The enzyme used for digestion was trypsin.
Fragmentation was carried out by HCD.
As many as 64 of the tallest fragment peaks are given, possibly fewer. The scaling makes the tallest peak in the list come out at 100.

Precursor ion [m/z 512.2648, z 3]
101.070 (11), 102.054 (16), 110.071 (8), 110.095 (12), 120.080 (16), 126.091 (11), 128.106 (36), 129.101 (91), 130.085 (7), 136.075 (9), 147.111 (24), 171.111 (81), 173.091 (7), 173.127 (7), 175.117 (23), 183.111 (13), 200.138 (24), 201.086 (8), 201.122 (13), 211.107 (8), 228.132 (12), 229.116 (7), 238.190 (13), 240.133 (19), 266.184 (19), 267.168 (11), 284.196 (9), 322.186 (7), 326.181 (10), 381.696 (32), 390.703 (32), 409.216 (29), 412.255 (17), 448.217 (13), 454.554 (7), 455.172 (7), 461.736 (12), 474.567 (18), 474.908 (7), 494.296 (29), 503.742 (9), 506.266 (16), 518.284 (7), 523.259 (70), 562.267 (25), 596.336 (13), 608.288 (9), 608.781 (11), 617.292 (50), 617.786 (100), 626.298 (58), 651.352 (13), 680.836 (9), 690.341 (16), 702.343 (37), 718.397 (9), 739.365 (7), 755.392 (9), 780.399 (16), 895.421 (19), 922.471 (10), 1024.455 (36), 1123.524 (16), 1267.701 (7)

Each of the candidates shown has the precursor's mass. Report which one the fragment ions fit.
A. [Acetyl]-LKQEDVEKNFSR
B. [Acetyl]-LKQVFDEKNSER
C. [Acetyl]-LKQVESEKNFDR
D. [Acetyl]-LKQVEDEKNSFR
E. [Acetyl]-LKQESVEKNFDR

D = [Acetyl]-LKQVEDEKNSFR. Matched b and y ions per candidate: 15 for A, 10 for B, 11 for C, 19 for D and 8 for E.

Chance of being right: 99%
Fragment annotation:
101.070: immonium Q
102.054: immonium E
120.080: immonium F
128.106: a1
175.117: y1
200.138: int(QV-CO)
201.122: int(VE-CO)
211.107: int(VE-H2O)
228.132: int(QV)
229.116: int(VE)
266.184: b2-H2O
267.168: b2-NH3
284.196: b2
322.186: y2
326.181: y5²⁺
381.696: y6-H2O²⁺
390.703: y6²⁺
409.216: y3
412.255: b3
448.217: y7²⁺
494.296: b4-NH3
506.266: prec-H2O³⁺
523.259: y4
562.267: y9²⁺
617.292: y10-H2O²⁺
617.786: y10-NH3²⁺
626.298: y10²⁺
651.352: y5
680.836: b11²⁺
690.341: y11²⁺
755.392: b6
780.399: y6
895.421: y7
1024.455: y8
1123.524: y9